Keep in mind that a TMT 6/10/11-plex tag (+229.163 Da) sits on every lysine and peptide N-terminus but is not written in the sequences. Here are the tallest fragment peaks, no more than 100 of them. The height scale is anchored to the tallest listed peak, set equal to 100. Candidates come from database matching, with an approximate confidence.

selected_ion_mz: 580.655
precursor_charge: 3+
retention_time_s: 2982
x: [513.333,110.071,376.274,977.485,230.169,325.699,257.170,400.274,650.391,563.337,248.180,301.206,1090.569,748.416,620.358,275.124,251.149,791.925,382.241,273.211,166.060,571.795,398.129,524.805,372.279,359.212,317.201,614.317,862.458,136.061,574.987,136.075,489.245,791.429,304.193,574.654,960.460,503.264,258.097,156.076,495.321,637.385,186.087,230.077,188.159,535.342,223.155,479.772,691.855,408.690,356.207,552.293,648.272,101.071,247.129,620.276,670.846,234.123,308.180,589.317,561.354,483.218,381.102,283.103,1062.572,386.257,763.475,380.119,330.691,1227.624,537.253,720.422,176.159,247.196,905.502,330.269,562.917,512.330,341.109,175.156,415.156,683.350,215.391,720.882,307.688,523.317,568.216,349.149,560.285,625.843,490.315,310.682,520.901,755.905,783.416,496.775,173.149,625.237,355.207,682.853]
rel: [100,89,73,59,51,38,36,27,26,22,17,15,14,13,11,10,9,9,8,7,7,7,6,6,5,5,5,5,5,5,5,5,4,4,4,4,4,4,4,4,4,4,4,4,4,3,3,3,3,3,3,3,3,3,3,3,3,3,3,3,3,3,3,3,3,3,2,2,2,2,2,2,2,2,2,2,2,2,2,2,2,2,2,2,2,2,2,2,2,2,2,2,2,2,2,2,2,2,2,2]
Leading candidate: AVYGQNDIHHK [0.99]
Monoisotopic mass: 1738.9520 Da | Intensity explained: 78% | Protein match: Ras GTPase-activating protein-binding protein 2 (G3BP2, Q9UN86) | Location: 54-64 | Species: Homo sapiens | Precursor neutral mass: 1738.943 Da | Termini: one end was not made by the enzyme
Fragment matches:
y2	513.333
immonium H	110.071
y1	376.274
b7	977.485
tag ion	230.169
y3++	325.699
y2++	257.170
b2	400.274
y3	650.391
b3	563.337
b1	301.206
b8	1090.569
b5	748.416
b4	620.358
internal-HH	275.124
internal-IH	251.149
y4++	382.241
a1	273.211
a2	372.279
b9++	614.317
b6	862.458
precursor-H2O+++ 13C	574.987
immonium Y	136.075
precursor-H2O+++	574.654
b7-NH3	960.460
y2-H2O	495.321
internal-GQ	186.087
internal-ND	230.077
a3	535.342
internal-IH-CO	223.155
y7-NH3++	552.293
immonium Q	101.071
internal-HH-CO	247.129
y9++	670.846
y8++	589.317
a8	1062.572
y4	763.475
b9	1227.624
a5	720.422
internal-GQND	415.156
internal-YGQ	349.149
y6++	496.775

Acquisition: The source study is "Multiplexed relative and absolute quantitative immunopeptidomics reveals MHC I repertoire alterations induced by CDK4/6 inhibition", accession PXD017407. Organism of origin: Homo sapiens. MHC class I peptides immunoprecipitated with heavy-labelled hipMHC standards added, size-exclusion filtered, TMT 6-plex labelled, SP3 cleanup; C18 trap and analytical capillary column, Q Exactive HF-X. Recorded for this sample: strain: IPC-298; material: cultured cells; extract: MHC class I immunoprecipitated peptides. Digestion enzyme: trypsin. The fragmentation method was HCD.